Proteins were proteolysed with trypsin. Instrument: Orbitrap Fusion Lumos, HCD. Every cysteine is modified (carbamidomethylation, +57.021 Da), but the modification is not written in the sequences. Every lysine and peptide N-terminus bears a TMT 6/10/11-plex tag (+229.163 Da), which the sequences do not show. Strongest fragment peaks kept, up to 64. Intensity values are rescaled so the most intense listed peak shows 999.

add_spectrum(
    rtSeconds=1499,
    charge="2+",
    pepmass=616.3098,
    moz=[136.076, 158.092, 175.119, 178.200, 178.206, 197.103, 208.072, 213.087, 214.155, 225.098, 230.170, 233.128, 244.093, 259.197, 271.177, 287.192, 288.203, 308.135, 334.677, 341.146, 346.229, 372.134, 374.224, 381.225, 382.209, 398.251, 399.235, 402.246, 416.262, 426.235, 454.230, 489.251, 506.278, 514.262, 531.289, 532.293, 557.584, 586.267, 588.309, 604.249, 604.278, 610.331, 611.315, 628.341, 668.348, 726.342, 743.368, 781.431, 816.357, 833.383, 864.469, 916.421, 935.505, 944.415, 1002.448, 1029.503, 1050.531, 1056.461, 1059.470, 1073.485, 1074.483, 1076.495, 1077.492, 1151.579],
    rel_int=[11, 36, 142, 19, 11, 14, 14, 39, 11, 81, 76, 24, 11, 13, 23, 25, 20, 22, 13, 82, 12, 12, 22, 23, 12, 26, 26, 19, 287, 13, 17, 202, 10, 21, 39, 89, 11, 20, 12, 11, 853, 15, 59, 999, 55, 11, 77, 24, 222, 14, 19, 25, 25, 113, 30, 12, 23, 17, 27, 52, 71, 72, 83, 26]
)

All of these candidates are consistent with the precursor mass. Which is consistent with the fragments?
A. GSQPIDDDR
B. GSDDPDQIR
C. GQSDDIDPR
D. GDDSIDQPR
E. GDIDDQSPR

Result: B, GSDDPDQIR. Matching b and y ions: 3 for A, 12 for B, 2 for C, 4 for D and 2 for E.

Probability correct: 0.99
Peak identities: y1-NH3+ at 158.092 | y1+ at 175.119 | internal DP at 213.087 | tag ion at 230.170 | internal DQ at 244.093 | a1+ at 259.197 | y2-NH3+ at 271.177 | b1+ at 287.192 | y2+ at 288.203 | internal PDQ at 341.146 | a2+ at 346.229 | b2+ at 374.224 | y3-H2O+ at 398.251 | y3-NH3+ at 399.235 | y3+ at 416.262 | internal PDQI at 454.230 | b3+ at 489.251 | y4-NH3+ at 514.262 | y4+ at 531.289 | b4-H2O+ at 586.267 | b4+ at 604.278 | y5-H2O+ at 610.331 | y5-NH3+ at 611.315 | y5+ at 628.341 | y6-NH3+ at 726.342 | y6+ at 743.368 | b6+ at 816.357 | a7+ at 916.421 | b7+ at 944.415